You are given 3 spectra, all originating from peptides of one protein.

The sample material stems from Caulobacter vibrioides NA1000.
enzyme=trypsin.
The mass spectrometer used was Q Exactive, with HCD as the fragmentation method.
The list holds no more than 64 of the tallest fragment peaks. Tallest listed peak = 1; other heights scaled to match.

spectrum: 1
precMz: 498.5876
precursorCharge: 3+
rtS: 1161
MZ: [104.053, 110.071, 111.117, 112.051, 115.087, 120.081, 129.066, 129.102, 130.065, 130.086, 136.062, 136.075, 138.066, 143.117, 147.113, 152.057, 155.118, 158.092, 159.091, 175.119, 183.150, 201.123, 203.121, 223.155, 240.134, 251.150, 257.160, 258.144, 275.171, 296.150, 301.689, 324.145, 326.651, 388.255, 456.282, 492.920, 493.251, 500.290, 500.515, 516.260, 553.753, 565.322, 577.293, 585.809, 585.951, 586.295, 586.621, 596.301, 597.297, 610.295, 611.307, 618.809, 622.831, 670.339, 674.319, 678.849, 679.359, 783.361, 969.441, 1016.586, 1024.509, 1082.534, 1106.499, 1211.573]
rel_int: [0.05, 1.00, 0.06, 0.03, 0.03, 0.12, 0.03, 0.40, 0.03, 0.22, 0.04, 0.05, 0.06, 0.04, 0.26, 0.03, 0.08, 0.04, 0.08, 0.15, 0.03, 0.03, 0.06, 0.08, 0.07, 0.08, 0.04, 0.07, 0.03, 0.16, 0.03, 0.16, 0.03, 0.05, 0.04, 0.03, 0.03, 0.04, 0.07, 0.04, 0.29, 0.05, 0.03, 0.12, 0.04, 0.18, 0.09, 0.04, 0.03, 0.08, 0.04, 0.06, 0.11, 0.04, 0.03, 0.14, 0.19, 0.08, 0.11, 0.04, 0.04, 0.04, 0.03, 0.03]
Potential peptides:
1. HWGDRPLEDLQK (0.99)
What each peak is:
110.071 → immonium H
129.102 → y1-H2O
130.086 → y1-NH3
147.113 → y1
159.091 → immonium W
257.160 → y2-H2O
258.144 → y2-NH3
275.171 → y2
296.150 → a2
324.145 → b2
326.651 → b5++
388.255 → y3
553.753 → b9++
577.293 → y10-NH3++
585.809 → y10++
610.295 → b10++
670.339 → y11-NH3++
674.319 → b11++
678.849 → y11++
1106.499 → b9

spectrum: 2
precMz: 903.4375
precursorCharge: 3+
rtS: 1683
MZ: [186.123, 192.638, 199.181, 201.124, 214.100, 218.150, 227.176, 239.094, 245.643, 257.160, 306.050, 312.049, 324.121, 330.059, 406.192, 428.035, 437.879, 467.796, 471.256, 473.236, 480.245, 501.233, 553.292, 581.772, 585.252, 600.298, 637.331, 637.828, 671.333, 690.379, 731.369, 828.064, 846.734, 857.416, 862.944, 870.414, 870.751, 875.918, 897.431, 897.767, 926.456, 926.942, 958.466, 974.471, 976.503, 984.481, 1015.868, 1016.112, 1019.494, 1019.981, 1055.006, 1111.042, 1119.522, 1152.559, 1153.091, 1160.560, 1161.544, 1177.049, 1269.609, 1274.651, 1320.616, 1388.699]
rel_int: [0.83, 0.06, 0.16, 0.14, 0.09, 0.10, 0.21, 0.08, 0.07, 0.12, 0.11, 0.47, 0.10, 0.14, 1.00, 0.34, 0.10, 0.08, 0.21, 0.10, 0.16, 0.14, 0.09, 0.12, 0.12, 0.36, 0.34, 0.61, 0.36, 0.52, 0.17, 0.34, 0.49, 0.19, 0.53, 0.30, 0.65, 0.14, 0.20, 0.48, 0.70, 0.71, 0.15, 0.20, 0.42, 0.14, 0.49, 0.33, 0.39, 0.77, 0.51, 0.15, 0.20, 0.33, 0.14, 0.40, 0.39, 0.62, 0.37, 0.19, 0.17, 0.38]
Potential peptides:
1. VAGKDEAWTTNFDIWSRPLDGSDK (0.99)
What each peak is:
186.123 → int(GK)
257.160 → int(AGK)
406.192 → y4
471.256 → b5
585.252 → int(PLDGSD)
600.298 → b6
637.331 → y11++
671.333 → b7
731.369 → y7
846.734 → y22+++
857.416 → b8
870.414 → y8-NH3
875.918 → y15++
897.431 → prec-H2O+++
897.767 → prec-NH3+++
926.456 → y16++
958.466 → b9
974.471 → y9
1019.494 → y17++
1055.006 → y18++
1119.522 → y19++
1160.560 → y10
1177.049 → y20++
1269.609 → y22++
1320.616 → b12
1388.699 → y12

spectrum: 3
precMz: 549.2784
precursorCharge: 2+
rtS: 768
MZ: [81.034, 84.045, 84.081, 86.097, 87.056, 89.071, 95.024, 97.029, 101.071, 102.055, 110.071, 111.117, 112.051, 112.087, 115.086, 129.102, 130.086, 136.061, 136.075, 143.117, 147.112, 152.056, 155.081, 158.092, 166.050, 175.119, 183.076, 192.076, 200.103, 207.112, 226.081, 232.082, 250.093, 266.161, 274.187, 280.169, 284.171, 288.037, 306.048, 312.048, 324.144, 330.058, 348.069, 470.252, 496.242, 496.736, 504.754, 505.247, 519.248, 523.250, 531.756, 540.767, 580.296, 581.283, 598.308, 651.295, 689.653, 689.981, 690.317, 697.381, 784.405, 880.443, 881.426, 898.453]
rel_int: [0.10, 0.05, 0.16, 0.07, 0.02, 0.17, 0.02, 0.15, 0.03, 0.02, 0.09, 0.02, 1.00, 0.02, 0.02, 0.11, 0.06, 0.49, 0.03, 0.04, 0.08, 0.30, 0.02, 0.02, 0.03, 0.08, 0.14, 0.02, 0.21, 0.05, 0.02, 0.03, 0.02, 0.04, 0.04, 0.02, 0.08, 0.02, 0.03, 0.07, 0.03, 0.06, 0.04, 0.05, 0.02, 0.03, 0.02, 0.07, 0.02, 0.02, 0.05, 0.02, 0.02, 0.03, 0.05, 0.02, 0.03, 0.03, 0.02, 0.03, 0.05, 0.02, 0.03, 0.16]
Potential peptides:
1. AQNSVQWHK (0.99)
What each peak is:
84.045 → immonium Q-NH3
84.081 → immonium K-NH3
87.056 → immonium N
101.071 → immonium Q
110.071 → immonium H
129.102 → y1-H2O
130.086 → y1-NH3
147.112 → y1
183.076 → b2-NH3
200.103 → b2
266.161 → y2-H2O
284.171 → y2
470.252 → y3
504.754 → y8-H2O++
505.247 → y8-NH3++
540.767 → prec-NH3++
580.296 → y4-H2O
581.283 → y4-NH3
598.308 → y4
697.381 → y5
784.405 → y6
880.443 → y7-H2O
881.426 → y7-NH3
898.453 → y7

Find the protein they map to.
Acylamino-acid-releasing enzyme (CCNA_02065, A0A0H3C9P9).

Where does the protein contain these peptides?
VAGKDEAWTTNFDIWSRPLDGSDK (259-282), HWGDRPLEDLQK (523-534), AQNSVQWHK (675-683).

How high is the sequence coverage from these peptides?
45 out of 700 residues (6%).